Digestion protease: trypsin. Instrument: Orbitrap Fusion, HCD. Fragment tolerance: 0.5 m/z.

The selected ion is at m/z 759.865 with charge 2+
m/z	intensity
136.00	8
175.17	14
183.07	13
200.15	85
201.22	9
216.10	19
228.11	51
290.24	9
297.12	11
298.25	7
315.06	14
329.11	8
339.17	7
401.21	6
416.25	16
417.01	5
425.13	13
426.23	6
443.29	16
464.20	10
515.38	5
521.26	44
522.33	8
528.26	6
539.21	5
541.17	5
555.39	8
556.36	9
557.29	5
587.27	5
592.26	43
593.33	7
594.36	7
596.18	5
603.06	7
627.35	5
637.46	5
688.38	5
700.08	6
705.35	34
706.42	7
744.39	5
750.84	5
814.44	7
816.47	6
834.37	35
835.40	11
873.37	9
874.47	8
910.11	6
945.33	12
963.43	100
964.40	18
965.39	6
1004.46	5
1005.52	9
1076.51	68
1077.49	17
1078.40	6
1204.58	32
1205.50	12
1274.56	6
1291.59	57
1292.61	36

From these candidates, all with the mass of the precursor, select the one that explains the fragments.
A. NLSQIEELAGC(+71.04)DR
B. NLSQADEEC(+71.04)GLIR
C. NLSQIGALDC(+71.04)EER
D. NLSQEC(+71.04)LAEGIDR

A fits best.

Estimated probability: 90%
Interpreted peaks:
ion	m/z
y8	963.43
a2	200.15
y9	1076.51
y11	1291.59
b2	228.11
y4	521.26
y5	592.26
y11 iso1	1292.61
y7	834.37
y6	705.35
y10	1204.58
y8 iso1	964.40
y9 iso1	1077.49
b4	443.29
y1	175.17
b3	315.06
b4-H2O	425.13
y10 iso1	1205.50
y8-H2O	945.33
b3-H2O	297.12
y7 iso1	835.40
y3	464.20
y2	290.24
b5	556.36
y4 iso1	522.33
b7	814.44
y6 iso1	706.42
y5 iso1	593.33
a5	528.26
y7-H2O	816.47
y11-NH3	1274.56
precursor-H2O²⁺	750.84
y6-NH3	688.38
b5-NH3	539.21